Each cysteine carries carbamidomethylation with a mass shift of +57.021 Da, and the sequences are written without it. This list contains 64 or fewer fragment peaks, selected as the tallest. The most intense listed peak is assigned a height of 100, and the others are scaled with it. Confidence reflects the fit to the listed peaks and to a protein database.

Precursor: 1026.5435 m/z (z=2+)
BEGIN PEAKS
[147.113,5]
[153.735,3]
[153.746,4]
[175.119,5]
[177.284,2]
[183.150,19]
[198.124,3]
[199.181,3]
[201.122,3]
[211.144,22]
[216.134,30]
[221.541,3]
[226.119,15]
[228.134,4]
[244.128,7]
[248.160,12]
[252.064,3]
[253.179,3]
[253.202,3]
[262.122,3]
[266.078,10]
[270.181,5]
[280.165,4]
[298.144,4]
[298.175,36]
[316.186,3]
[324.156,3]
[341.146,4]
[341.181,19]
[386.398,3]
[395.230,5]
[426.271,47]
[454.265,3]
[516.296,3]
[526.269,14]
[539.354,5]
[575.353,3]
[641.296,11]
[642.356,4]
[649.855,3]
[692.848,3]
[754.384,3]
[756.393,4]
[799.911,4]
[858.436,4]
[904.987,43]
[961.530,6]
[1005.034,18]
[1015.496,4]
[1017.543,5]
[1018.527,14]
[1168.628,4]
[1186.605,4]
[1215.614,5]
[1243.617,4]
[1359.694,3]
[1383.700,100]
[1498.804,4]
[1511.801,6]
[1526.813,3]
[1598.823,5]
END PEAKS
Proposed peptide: [Carbamyl]-SLPLSKPASINFIDMFTK
Confidence in the match: 90%
PTMs: carbamylation on the N-terminus | Monoisotopic mass: 2051.0761 Da | Explained intensity: 76% | Bonds covered: 14 of 17 | Protein: BRO1 domain-containing protein (NEMVEDRAFT_v1g181204, A7RRP2) | Protein positions: 340-357 | Protein's organism: Nematostella vectensis | Measured neutral mass: 2051.072 Da
Ion assignments: y1 = 147.113; int(LP-28) = 183.150; int(LS) = 201.122; int(LP) = 211.144; a2 = 216.134; b2-18 = 226.119; int(IN) = 228.134; b2 = 244.128; y2 = 248.160; int(PLS-18) = 280.165; int(PLS) = 298.175; b3 = 341.181; y3 = 395.230; a4 = 426.271; b4 = 454.265; y4 = 526.269; y5 = 641.296; b12^2 = 649.855; y6 = 754.384; y13^2 = 756.393; y14^2 = 799.911; y16^2 = 904.987; y17^2 = 961.530; y8 = 1015.496; parent-18^2 = 1017.543; y10 = 1215.614; y12 = 1383.700; y13 = 1511.801; b14 = 1526.813; y14 = 1598.823

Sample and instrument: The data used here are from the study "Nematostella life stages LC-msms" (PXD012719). Sample organism: Nematostella vectensis. The study compares proteomes, especially toxin abundances, across life stages of the sea anemone Nematostella vectensis. Unfertilized eggs (4 replicates) were re-run separately from other stages to avoid carry-over of abundant adult toxins, and one adult female sample was re-run for comparability with the earlier dataset. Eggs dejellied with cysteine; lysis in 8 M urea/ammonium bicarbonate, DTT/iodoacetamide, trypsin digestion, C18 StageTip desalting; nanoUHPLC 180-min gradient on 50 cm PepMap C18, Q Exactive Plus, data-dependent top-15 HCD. Digested with trypsin. The fragmentation method was HCD.